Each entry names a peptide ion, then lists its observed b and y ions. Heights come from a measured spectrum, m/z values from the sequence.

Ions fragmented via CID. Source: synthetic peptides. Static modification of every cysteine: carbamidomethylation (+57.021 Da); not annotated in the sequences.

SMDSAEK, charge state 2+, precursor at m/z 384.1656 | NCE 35
147.113 2 y(1)
219.080 22 b(2)
275.129 1 y(5) 2+
276.155 1 y(2)
334.107 5 b(3)
340.650 3 y(6) 2+
347.193 1 y(3)
421.139 1 b(4)
434.225 6 y(4)
492.176 1 b(5)
549.251 100 y(5)
621.218 2 b(6)
680.292 3 y(6)

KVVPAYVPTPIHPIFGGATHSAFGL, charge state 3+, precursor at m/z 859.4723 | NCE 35
248.168 1 b(5) 2+
316.164 1 y(6) 2+
327.239 8 b(3)
336.192 1 y(3)
379.234 1 b(7) 2+
402.206 1 y(8) 2+
407.229 1 y(4)
424.292 1 b(4)
459.227 4 y(10) 2+
478.284 6 b(9) 2+
494.261 2 y(5)
495.329 1 b(5)
583.353 1 b(11) 2+
589.304 1 y(12) 2+
631.320 5 y(6)
637.830 6 y(13) 2+
651.882 22 b(12) 2+
658.392 5 b(6)
700.408 6 b(13) 2+
706.359 5 y(14) 2+
732.367 7 y(7)
756.951 10 b(14) 2+
757.461 15 b(7)
803.405 8 y(8)
811.428 7 y(16) 2+
830.485 6 b(15) 2+
860.426 1 y(9)
861.952 1 y(17) 2+
887.506 7 b(17) 2+
910.478 24 y(18) 2+
917.448 7 y(10)
923.025 3 b(18) 2+
955.561 8 b(9)
960.012 9 y(19) 2+
973.549 4 b(19) 2+
1041.544 15 y(20) 2+
1042.078 15 b(20) 2+
1052.614 5 b(10)
1064.516 9 y(11)
1077.062 3 y(21) 2+
1085.594 4 b(21) 2+
1121.113 8 b(22) 2+
1125.589 100 y(22) 2+
1165.698 15 b(11)
1175.123 18 y(23) 2+
1177.600 2 y(12)
1223.157 8 b(24) 2+
1224.657 13 y(24) 2+
1274.653 22 y(13)
1302.757 6 b(12)
1399.810 1 b(13)
1411.712 2 y(14)
1524.796 1 y(15)
1621.849 2 y(16)
1722.896 1 y(17)
1819.949 2 y(18)

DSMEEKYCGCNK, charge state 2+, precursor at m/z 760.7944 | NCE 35
261.156 8 y(2)
334.107 2 b(3)
401.155 1 y(6) 2+
421.186 4 y(3)
442.179 1 b(7) 2+
463.149 6 b(4)
465.202 2 y(7) 2+
478.208 19 y(4)
522.194 1 b(8) 2+
529.723 10 y(8) 2+
592.192 11 b(5)
594.245 8 y(9) 2+
638.238 36 y(5)
659.765 27 y(10) 2+
687.742 1 b(11) 2+
703.281 100 y(11) 2+
720.287 4 b(6)
801.302 68 y(6)
883.350 18 b(7)
929.397 42 y(7)
1043.381 13 b(8)
1058.439 35 y(8)
1100.402 3 b(9)
1187.482 15 y(9)
1260.433 6 b(10)
1318.522 2 y(10)
1374.476 5 b(11)
1405.554 1 y(11)